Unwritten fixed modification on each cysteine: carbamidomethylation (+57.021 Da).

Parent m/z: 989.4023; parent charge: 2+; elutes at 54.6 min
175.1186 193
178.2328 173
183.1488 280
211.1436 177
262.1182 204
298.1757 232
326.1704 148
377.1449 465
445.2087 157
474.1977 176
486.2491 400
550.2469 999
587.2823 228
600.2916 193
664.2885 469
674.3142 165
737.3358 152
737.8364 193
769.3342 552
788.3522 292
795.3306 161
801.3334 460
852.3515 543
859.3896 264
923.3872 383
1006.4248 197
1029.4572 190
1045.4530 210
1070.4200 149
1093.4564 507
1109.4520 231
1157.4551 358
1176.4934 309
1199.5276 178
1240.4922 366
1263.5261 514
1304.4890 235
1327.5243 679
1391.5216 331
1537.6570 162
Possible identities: {"FNDPLSMSM(diox)AGMNPMM(ox)R": "very weak", "FNDPLSMSM(diox)AGMNPM(ox)MR": "very weak", "FNDPLSM(diox)SMAGMNPM(ox)MR": "very weak"}
Matched peaks (best match): 550.2469 -> y4; 1327.5243 -> y12-64; 769.3342 -> y14-64^2; 852.3515 -> y7; 664.2885 -> y5; 377.1449 -> b3; 801.3334 -> y14^2; 486.2491 -> y4-64; 923.3872 -> y8; 1240.4922 -> y11-64; 1391.5216 -> y12; 788.3522 -> y7-64; 183.1488 -> int. PL-28; 859.3896 -> y8-64; 1304.4890 -> y11; 298.1757 -> int. PLS; 1109.4520 -> y10-64; 587.2823 -> b5; 262.1182 -> b2; 175.1186 -> y1; 600.2916 -> y5-64; 211.1436 -> int. PL; 474.1977 -> b4; 674.3142 -> b6; 1537.6570 -> y14-64; 795.3306 -> y6; 326.1704 -> int. DPL

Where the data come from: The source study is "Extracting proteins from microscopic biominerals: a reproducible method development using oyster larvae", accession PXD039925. Sample species: Magallana hongkongensis. Method development for extracting proteins from microscopic biominerals, using the larval shells of the Hong Kong oyster. Shell proteins were extracted and analysed by bottom-up proteomics to establish a reproducible workflow. The sample: material: larval shell; time: larva. For digestion, trypsin was used. Measured on Orbitrap Fusion Lumos (HCD).